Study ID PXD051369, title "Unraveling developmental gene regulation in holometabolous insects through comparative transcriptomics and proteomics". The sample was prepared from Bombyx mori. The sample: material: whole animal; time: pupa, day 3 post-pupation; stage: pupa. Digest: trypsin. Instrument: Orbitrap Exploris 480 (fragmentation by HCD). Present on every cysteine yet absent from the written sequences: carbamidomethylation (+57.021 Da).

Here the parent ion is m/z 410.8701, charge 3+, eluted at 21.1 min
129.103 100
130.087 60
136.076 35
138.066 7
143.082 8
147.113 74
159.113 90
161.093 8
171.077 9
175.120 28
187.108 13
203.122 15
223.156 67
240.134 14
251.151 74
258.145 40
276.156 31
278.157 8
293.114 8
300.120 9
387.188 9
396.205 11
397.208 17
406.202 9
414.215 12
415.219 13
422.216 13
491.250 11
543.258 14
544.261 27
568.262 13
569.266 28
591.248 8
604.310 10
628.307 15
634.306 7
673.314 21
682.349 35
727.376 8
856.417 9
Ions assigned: 147.113 y_1 +K; 276.156 y_2 +E; 491.250 y_4 +NT; 628.307 y_5 +H; 727.376 y_6 +V; 856.417 y_7 +E; 187.108 b_2 +SV; 129.103 y_1-H2O; 130.087 y_1-NH3; 258.145 y_2-H2O; 159.113 a_2
Rank 1: SVSTEVHNTEK
Probability correct: 99%
PTMs: none | Molecular formula: C50H83N15O21 | Calculated monoisotopic mass: 1229.5888 Da | Error: -0.3 ppm | Order not shown by the fragments: S1-V2, S3-T4, N8-T9